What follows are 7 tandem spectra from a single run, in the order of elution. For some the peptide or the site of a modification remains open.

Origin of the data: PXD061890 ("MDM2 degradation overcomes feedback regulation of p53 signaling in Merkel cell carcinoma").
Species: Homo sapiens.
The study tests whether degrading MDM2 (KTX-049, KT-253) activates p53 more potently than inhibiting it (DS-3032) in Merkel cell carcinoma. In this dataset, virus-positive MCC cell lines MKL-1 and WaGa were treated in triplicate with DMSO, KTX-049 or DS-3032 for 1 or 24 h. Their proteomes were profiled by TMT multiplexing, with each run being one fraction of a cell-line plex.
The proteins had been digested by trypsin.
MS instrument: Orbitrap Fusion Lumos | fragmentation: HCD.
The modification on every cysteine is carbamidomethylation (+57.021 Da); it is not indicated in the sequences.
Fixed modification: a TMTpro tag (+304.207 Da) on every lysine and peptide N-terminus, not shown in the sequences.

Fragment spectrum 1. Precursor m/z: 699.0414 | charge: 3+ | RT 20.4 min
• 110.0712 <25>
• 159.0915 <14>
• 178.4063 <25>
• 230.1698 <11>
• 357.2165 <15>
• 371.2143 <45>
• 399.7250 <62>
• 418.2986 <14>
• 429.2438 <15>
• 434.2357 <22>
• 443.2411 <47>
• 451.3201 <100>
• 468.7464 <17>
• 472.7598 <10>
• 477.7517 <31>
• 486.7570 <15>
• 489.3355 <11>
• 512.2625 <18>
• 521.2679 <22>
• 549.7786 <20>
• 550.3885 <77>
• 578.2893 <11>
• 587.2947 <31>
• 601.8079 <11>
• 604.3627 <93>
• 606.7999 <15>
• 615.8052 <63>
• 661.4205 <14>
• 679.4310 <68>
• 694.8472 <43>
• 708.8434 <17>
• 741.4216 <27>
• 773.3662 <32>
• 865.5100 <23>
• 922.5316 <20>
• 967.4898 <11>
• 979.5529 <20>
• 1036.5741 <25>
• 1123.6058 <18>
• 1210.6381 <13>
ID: LADHGSSSGGGWEVK (99%)
Fragment ions:
• 110.0712 <25> [imm(H)]
• 159.0915 <14> [imm(W)]
• 178.4063 <25> [unassigned]
• 230.1698 <11> [unassigned]
• 357.2165 <15> [unassigned]
• 371.2143 <45> [b4²⁺]
• 399.7250 <62> [b5²⁺]
• 418.2986 <14> [b1]
• 429.2438 <15> [unassigned]
• 434.2357 <22> [b6-H2O²⁺]
• 443.2411 <47> [b6²⁺]
• 451.3201 <100> [y1]
• 468.7464 <17> [unassigned]
• 472.7598 <10> [unassigned]
• 477.7517 <31> [b7-H2O²⁺]
• 486.7570 <15> [b7²⁺]
• 489.3355 <11> [b2]
• 512.2625 <18> [unassigned]
• 521.2679 <22> [b8-H2O²⁺]
• 549.7786 <20> [b9-H2O²⁺]
• 550.3885 <77> [y2]
• 578.2893 <11> [b10-H2O²⁺]
• 587.2947 <31> [b10²⁺]
• 601.8079 <11> [unassigned]
• 604.3627 <93> [b3]
• 606.7999 <15> [b11-H2O²⁺]
• 615.8052 <63> [b11²⁺]
• 661.4205 <14> [y3-H2O]
• 679.4310 <68> [y3]
• 694.8472 <43> [unassigned]
• 708.8434 <17> [b12²⁺]
• 741.4216 <27> [b4]
• 773.3662 <32> [b13²⁺]
• 865.5100 <23> [y4]
• 922.5316 <20> [y5]
• 967.4898 <11> [unassigned]
• 979.5529 <20> [y6]
• 1036.5741 <25> [y7]
• 1123.6058 <18> [y8]
• 1210.6381 <13> [y9]

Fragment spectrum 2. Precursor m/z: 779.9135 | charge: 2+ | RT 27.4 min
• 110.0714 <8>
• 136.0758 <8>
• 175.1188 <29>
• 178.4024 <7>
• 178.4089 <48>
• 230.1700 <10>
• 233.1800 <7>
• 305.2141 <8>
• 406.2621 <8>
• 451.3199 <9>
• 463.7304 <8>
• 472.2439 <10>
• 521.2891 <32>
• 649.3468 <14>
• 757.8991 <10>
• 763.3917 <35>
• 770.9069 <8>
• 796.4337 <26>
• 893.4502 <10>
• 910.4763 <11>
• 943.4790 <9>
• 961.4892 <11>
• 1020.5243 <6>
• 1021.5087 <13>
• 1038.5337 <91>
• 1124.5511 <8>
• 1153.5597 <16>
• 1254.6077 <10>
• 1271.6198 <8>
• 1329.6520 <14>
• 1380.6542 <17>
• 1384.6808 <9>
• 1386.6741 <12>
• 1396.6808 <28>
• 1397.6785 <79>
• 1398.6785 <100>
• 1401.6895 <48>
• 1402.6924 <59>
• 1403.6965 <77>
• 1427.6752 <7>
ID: TDQNPTYFLR (99%)
Fragment ions:
• 110.0714 <8> [unassigned]
• 136.0758 <8> [imm(Y)]
• 175.1188 <29> [y1]
• 178.4024 <7> [unassigned]
• 178.4089 <48> [unassigned]
• 230.1700 <10> [unassigned]
• 233.1800 <7> [unassigned]
• 305.2141 <8> [intact tag]
• 406.2621 <8> [b1]
• 451.3199 <9> [unassigned]
• 463.7304 <8> [unassigned]
• 472.2439 <10> [unassigned]
• 521.2891 <32> [b2]
• 649.3468 <14> [b3]
• 757.8991 <10> [unassigned]
• 763.3917 <35> [b4]
• 770.9069 <8> [precursor-H2O²⁺]
• 796.4337 <26> [y6]
• 893.4502 <10> [y7-NH3]
• 910.4763 <11> [y7]
• 943.4790 <9> [b6-H2O]
• 961.4892 <11> [b6]
• 1020.5243 <6> [y8-H2O]
• 1021.5087 <13> [y8-NH3]
• 1038.5337 <91> [y8]
• 1124.5511 <8> [b7]
• 1153.5597 <16> [y9]
• 1254.6077 <10> [unassigned]
• 1271.6198 <8> [b8]
• 1329.6520 <14> [unassigned]
• 1380.6542 <17> [unassigned]
• 1384.6808 <9> [unassigned]
• 1386.6741 <12> [unassigned]
• 1396.6808 <28> [unassigned]
• 1397.6785 <79> [unassigned]
• 1398.6785 <100> [unassigned]
• 1401.6895 <48> [unassigned]
• 1402.6924 <59> [unassigned]
• 1403.6965 <77> [unassigned]
• 1427.6752 <7> [unassigned]

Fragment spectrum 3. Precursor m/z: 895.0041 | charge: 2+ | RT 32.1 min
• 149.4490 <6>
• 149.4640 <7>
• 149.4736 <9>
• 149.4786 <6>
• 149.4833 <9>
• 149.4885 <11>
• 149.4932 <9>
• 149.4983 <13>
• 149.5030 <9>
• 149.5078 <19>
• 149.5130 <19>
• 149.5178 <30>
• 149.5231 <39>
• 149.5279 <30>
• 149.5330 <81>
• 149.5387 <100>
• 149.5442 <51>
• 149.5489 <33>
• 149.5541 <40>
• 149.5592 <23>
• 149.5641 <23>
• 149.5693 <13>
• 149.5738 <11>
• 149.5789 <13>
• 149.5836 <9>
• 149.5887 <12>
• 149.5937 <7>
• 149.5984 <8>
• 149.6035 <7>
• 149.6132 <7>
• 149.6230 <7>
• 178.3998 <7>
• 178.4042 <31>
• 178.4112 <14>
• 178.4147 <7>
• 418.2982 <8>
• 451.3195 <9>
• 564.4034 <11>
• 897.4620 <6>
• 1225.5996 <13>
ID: IGSGYDNVDIK (90%)
Fragment ions:
• 149.4490 <6> [unassigned]
• 149.4640 <7> [unassigned]
• 149.4736 <9> [unassigned]
• 149.4786 <6> [unassigned]
• 149.4833 <9> [unassigned]
• 149.4885 <11> [unassigned]
• 149.4932 <9> [unassigned]
• 149.4983 <13> [unassigned]
• 149.5030 <9> [unassigned]
• 149.5078 <19> [unassigned]
• 149.5130 <19> [unassigned]
• 149.5178 <30> [unassigned]
• 149.5231 <39> [unassigned]
• 149.5279 <30> [unassigned]
• 149.5330 <81> [unassigned]
• 149.5387 <100> [unassigned]
• 149.5442 <51> [unassigned]
• 149.5489 <33> [unassigned]
• 149.5541 <40> [unassigned]
• 149.5592 <23> [unassigned]
• 149.5641 <23> [unassigned]
• 149.5693 <13> [unassigned]
• 149.5738 <11> [unassigned]
• 149.5789 <13> [unassigned]
• 149.5836 <9> [unassigned]
• 149.5887 <12> [unassigned]
• 149.5937 <7> [unassigned]
• 149.5984 <8> [unassigned]
• 149.6035 <7> [unassigned]
• 149.6132 <7> [unassigned]
• 149.6230 <7> [unassigned]
• 178.3998 <7> [unassigned]
• 178.4042 <31> [unassigned]
• 178.4112 <14> [unassigned]
• 178.4147 <7> [unassigned]
• 418.2982 <8> [b1]
• 451.3195 <9> [y1]
• 564.4034 <11> [y2]
• 897.4620 <6> [b6]
• 1225.5996 <13> [b9]

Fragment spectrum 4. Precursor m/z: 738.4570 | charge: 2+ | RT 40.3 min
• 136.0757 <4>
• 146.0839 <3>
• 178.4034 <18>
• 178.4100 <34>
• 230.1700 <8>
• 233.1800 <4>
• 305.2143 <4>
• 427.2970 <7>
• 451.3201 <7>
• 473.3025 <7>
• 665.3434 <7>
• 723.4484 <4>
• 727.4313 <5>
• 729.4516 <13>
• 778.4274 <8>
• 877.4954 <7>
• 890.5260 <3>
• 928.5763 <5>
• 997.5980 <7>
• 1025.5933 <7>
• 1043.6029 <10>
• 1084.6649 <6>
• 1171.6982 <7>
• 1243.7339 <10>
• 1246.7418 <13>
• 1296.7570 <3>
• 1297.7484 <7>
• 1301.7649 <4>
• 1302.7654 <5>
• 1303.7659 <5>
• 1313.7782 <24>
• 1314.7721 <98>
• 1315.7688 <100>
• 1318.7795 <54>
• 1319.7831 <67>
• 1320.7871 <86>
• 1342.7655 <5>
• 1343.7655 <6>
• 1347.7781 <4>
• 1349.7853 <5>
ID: SRSPHRK (90%)
Fragment ions:
• 136.0757 <4> [unassigned]
• 146.0839 <3> [unassigned]
• 178.4034 <18> [unassigned]
• 178.4100 <34> [unassigned]
• 230.1700 <8> [unassigned]
• 233.1800 <4> [unassigned]
• 305.2143 <4> [intact tag]
• 427.2970 <7> [unassigned]
• 451.3201 <7> [y1]
• 473.3025 <7> [unassigned]
• 665.3434 <7> [unassigned]
• 723.4484 <4> [unassigned]
• 727.4313 <5> [unassigned]
• 729.4516 <13> [precursor-H2O²⁺]
• 778.4274 <8> [unassigned]
• 877.4954 <7> [unassigned]
• 890.5260 <3> [unassigned]
• 928.5763 <5> [y5]
• 997.5980 <7> [a6]
• 1025.5933 <7> [b6]
• 1043.6029 <10> [unassigned]
• 1084.6649 <6> [y6]
• 1171.6982 <7> [unassigned]
• 1243.7339 <10> [unassigned]
• 1246.7418 <13> [unassigned]
• 1296.7570 <3> [unassigned]
• 1297.7484 <7> [unassigned]
• 1301.7649 <4> [unassigned]
• 1302.7654 <5> [unassigned]
• 1303.7659 <5> [unassigned]
• 1313.7782 <24> [unassigned]
• 1314.7721 <98> [unassigned]
• 1315.7688 <100> [unassigned]
• 1318.7795 <54> [unassigned]
• 1319.7831 <67> [unassigned]
• 1320.7871 <86> [unassigned]
• 1342.7655 <5> [unassigned]
• 1343.7655 <6> [unassigned]
• 1347.7781 <4> [unassigned]
• 1349.7853 <5> [unassigned]

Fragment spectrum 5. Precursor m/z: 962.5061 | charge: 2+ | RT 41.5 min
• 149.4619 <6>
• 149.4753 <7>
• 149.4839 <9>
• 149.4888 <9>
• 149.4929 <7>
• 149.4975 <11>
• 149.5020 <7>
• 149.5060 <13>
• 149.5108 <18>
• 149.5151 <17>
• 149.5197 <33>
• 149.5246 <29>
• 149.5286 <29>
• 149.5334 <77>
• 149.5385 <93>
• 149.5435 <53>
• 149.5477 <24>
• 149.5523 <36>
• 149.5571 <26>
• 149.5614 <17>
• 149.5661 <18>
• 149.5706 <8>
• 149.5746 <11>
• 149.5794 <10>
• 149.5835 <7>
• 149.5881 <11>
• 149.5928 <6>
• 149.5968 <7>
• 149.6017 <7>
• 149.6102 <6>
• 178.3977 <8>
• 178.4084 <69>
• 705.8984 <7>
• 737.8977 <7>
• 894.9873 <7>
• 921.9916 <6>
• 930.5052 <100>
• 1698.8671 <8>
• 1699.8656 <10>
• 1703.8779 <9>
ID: SSM(+15.99)NQLQQWVNLR (60%); else SHTGSVGNTRSSSVSR as its M+1 isotope (10%); else anything else (30%)
Another sequence also explains some of the peaks.
Fragment ions for the leading candidate:
• 149.4619 <6> [unassigned]
• 149.4753 <7> [unassigned]
• 149.4839 <9> [unassigned]
• 149.4888 <9> [unassigned]
• 149.4929 <7> [unassigned]
• 149.4975 <11> [unassigned]
• 149.5020 <7> [unassigned]
• 149.5060 <13> [unassigned]
• 149.5108 <18> [unassigned]
• 149.5151 <17> [unassigned]
• 149.5197 <33> [unassigned]
• 149.5246 <29> [unassigned]
• 149.5286 <29> [unassigned]
• 149.5334 <77> [unassigned]
• 149.5385 <93> [unassigned]
• 149.5435 <53> [unassigned]
• 149.5477 <24> [unassigned]
• 149.5523 <36> [unassigned]
• 149.5571 <26> [unassigned]
• 149.5614 <17> [unassigned]
• 149.5661 <18> [unassigned]
• 149.5706 <8> [unassigned]
• 149.5746 <11> [unassigned]
• 149.5794 <10> [unassigned]
• 149.5835 <7> [unassigned]
• 149.5881 <11> [unassigned]
• 149.5928 <6> [unassigned]
• 149.5968 <7> [unassigned]
• 149.6017 <7> [unassigned]
• 149.6102 <6> [unassigned]
• 178.3977 <8> [unassigned]
• 178.4084 <69> [unassigned]
• 705.8984 <7> [unassigned]
• 737.8977 <7> [unassigned]
• 894.9873 <7> [unassigned]
• 921.9916 <6> [unassigned]
• 930.5052 <100> [precursor-CH4SO²⁺]
• 1698.8671 <8> [unassigned]
• 1699.8656 <10> [unassigned]
• 1703.8779 <9> [unassigned]

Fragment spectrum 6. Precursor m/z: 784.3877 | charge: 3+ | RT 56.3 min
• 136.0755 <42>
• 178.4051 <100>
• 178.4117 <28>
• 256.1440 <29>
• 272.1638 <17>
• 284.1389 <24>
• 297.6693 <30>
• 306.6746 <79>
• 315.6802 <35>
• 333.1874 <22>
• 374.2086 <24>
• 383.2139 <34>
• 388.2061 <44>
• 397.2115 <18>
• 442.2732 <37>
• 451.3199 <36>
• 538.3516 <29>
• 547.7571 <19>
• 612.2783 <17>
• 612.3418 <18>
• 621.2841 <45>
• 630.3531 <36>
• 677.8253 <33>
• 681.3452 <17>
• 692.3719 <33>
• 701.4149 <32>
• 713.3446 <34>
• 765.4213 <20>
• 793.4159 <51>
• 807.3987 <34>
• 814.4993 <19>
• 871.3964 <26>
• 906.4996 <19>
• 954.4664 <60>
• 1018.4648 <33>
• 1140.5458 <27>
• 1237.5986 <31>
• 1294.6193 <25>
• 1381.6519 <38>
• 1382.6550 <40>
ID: HTSYISGPWFDM(+15.99)YLSAR (99%)
Fragment ions:
• 136.0755 <42> [imm(Y)]
• 178.4051 <100> [unassigned]
• 178.4117 <28> [unassigned]
• 256.1440 <29> [unassigned]
• 272.1638 <17> [b2²⁺]
• 284.1389 <24> [unassigned]
• 297.6693 <30> [unassigned]
• 306.6746 <79> [b3-H2O²⁺]
• 315.6802 <35> [b3²⁺]
• 333.1874 <22> [y3]
• 374.2086 <24> [unassigned]
• 383.2139 <34> [unassigned]
• 388.2061 <44> [b4-H2O²⁺]
• 397.2115 <18> [b4²⁺]
• 442.2732 <37> [b1]
• 451.3199 <36> [unassigned]
• 538.3516 <29> [unassigned]
• 547.7571 <19> [unassigned]
• 612.2783 <17> [unassigned]
• 612.3418 <18> [b3-H2O]
• 621.2841 <45> [unassigned]
• 630.3531 <36> [b3]
• 677.8253 <33> [unassigned]
• 681.3452 <17> [unassigned]
• 692.3719 <33> [y6-CH4SO]
• 701.4149 <32> [unassigned]
• 713.3446 <34> [unassigned]
• 765.4213 <20> [a4]
• 793.4159 <51> [b4]
• 807.3987 <34> [y7-CH4SO]
• 814.4993 <19> [unassigned]
• 871.3964 <26> [y7]
• 906.4996 <19> [b5]
• 954.4664 <60> [y8-CH4SO]
• 1018.4648 <33> [y8]
• 1140.5458 <27> [y9-CH4SO]
• 1237.5986 <31> [y10-CH4SO]
• 1294.6193 <25> [y11-CH4SO]
• 1381.6519 <38> [y12-CH4SO]
• 1382.6550 <40> [y12-CH4SO+i]

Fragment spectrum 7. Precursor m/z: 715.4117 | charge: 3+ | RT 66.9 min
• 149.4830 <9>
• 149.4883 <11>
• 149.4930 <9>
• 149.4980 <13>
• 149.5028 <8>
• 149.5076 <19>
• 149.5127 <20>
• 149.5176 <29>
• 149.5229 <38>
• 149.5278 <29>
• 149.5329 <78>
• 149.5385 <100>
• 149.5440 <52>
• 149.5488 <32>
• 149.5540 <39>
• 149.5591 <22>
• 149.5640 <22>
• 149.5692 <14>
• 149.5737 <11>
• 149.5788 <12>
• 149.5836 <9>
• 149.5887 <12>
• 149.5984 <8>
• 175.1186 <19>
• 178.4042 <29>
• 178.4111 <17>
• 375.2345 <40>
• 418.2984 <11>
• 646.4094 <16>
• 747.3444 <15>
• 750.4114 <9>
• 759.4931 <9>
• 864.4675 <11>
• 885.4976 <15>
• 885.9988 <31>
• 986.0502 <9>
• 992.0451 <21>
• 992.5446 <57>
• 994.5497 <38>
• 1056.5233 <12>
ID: IVELAQLGIRPCDISR (90%)
Fragment ions:
• 149.4830 <9> [unassigned]
• 149.4883 <11> [unassigned]
• 149.4930 <9> [unassigned]
• 149.4980 <13> [unassigned]
• 149.5028 <8> [unassigned]
• 149.5076 <19> [unassigned]
• 149.5127 <20> [unassigned]
• 149.5176 <29> [unassigned]
• 149.5229 <38> [unassigned]
• 149.5278 <29> [unassigned]
• 149.5329 <78> [unassigned]
• 149.5385 <100> [unassigned]
• 149.5440 <52> [unassigned]
• 149.5488 <32> [unassigned]
• 149.5540 <39> [unassigned]
• 149.5591 <22> [unassigned]
• 149.5640 <22> [unassigned]
• 149.5692 <14> [unassigned]
• 149.5737 <11> [unassigned]
• 149.5788 <12> [unassigned]
• 149.5836 <9> [unassigned]
• 149.5887 <12> [unassigned]
• 149.5984 <8> [unassigned]
• 175.1186 <19> [y1]
• 178.4042 <29> [unassigned]
• 178.4111 <17> [unassigned]
• 375.2345 <40> [y3]
• 418.2984 <11> [b1]
• 646.4094 <16> [b3]
• 747.3444 <15> [y6]
• 750.4114 <9> [unassigned]
• 759.4931 <9> [b4]
• 864.4675 <11> [unassigned]
• 885.4976 <15> [b13²⁺]
• 885.9988 <31> [b13²⁺+i]
• 986.0502 <9> [unassigned]
• 992.0451 <21> [unassigned]
• 992.5446 <57> [unassigned]
• 994.5497 <38> [unassigned]
• 1056.5233 <12> [y9-NH3]